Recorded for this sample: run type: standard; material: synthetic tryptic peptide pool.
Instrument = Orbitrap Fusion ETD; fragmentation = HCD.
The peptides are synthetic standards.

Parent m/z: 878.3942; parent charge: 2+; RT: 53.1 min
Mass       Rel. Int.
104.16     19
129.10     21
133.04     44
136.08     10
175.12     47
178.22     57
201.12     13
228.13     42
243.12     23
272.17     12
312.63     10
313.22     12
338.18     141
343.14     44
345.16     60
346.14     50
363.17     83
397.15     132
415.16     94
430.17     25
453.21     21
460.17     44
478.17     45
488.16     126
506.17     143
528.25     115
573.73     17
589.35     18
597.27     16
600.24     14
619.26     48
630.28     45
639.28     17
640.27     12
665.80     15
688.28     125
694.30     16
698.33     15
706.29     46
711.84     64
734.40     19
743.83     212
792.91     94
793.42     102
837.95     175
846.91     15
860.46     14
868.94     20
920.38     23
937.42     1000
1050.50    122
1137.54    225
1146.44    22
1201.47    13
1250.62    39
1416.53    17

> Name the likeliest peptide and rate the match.
(pyro)-QFSC(cam)LSLPSNWDYR
Certainty: 0.99

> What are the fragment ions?
133.04: immonium C(cam); 136.08: immonium Y; 175.12: y1; 201.12: int LS; 338.18: y2; 346.14: b3; 453.21: y3; 478.17: a4; 488.16: b4-18; 506.17: b4; 600.24: int PSNWD; 619.26: b5; 639.28: y4; 688.28: b6-18; 706.29: b6; 920.38: y7-17; 937.42: y7; 1050.50: y8; 1137.54: y9; 1250.62: y10